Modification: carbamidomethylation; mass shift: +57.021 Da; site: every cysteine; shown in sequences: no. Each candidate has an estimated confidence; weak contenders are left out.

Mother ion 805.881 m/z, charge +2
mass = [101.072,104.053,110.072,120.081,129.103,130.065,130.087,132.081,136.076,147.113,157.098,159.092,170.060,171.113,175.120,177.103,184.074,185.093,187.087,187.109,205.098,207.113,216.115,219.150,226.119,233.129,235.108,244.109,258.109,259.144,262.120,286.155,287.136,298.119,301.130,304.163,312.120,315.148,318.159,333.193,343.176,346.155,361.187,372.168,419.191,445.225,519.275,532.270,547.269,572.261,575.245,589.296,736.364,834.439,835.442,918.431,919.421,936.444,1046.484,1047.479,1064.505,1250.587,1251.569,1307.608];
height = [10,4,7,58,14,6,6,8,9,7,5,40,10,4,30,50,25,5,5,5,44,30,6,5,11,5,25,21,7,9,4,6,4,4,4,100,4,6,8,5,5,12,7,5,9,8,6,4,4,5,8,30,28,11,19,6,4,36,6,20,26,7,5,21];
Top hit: GFVGWQEAFGLDER (0.99)
Matched intensity: 70% | Bond coverage: 11 of 13 | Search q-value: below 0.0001 | Source protein: Rhodanese domain-containing protein (NCU06966, Q7SAI3) | Location: 159-172 | Neutral mass: 1609.747 Da | Order not shown by the fragments: G1-F2, E7-A8
Ions assigned: 175.12 (y1), 419.19 (y3), 532.27 (y4), 589.30 (y5), 736.36 (y6), 936.44 (y8), 1064.51 (y9), 1250.59 (y10), 205.10 (b2), 304.16 (b3), 361.19 (b4), 547.27 (b5), 1307.61 (b12), 287.14 (y2-NH3), 918.43 (y8-H2O), 919.42 (y8-NH3), 1046.48 (y9-H2O), 1047.48 (y9-NH3), 187.09 (b2-H2O), 286.16 (b3-H2O), 343.18 (b4-H2O), 177.10 (a2), 333.19 (a4), 519.28 (a5), 129.10 (internal VG-CO), 157.10 (internal VG), 171.11 (internal GL), 216.12 (internal GW-CO), 244.11 (internal GW), 258.11 (internal QE), 315.15 (internal WQ), 372.17 (internal GWQ), 101.07 (Q immonium), 120.08 (F immonium), 159.09 (W immonium)

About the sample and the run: The sample is from Neurospora crassa. Conditions of this sample: strain: FGSC 2489; genotype: wild type; medium: Vogel's salts, pre-grown on 2% sucrose; treatment: D-xylose; dose: 2 mM; time: 2 minute. The protein sample was treated with trypsin for digestion. MS instrument: Q Exactive.